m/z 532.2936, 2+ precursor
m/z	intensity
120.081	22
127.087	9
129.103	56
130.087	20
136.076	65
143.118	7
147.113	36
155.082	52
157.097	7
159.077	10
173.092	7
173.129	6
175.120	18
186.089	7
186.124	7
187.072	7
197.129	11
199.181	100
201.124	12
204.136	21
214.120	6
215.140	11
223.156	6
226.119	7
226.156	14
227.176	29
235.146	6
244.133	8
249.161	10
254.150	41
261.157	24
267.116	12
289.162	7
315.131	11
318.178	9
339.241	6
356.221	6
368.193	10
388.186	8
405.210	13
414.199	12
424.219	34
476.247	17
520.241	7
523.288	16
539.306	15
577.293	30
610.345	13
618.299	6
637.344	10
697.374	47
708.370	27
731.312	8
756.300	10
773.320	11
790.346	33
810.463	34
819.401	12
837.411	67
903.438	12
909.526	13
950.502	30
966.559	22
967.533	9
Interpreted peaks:
ion	m/z
y1	147.11
y2	261.16
y3	424.22
y4	523.29
y6	708.37
y7	837.41
y8	950.50
b2	227.18
b3	356.22
y1-H2O	129.10
y1-NH3	130.09
y2-NH3	244.13
y7-H2O	819.40
a2	199.18
internal-EAN	315.13
internal-EANV	414.20
imm Y	136.08
Shortlist: {"ILEANVYNK": 0.99}
Mods: none | Elemental formula: C48H78N12O15 | Matched intensity: 45% | Bond coverage: 7 of 8 | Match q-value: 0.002 | Peptide ends: one end was not made by the enzyme | Order not fixed by the main ion series: A4-N5

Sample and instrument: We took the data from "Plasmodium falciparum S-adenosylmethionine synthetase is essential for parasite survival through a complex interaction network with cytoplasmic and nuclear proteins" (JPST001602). Conditions of this sample: organism: Plasmodium falciparum; strain: NF54; extract: streptavidin pull-down of biotinylated proteins; method: nanoLC-MS/MS Orbitrap Exploris 480 DDA positive mode. Proteins were subjected to digestion with trypsin. The technique used to fragment the peptides was HCD.